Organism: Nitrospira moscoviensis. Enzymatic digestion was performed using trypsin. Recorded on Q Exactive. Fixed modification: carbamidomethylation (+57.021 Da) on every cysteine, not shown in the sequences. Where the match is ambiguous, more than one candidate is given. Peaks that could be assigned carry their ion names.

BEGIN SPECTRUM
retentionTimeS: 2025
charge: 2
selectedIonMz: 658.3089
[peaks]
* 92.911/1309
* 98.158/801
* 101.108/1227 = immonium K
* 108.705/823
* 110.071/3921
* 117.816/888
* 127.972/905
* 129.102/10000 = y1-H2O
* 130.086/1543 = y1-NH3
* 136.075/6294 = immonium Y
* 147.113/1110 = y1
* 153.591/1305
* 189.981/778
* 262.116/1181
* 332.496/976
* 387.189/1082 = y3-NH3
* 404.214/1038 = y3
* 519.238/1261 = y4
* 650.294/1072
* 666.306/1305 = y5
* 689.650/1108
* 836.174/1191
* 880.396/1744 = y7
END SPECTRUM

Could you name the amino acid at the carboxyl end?
That is lysine (K).

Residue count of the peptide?
It has 11 residues.

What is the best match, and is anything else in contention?
GSYKDVFDQEK
Reliability: 0.99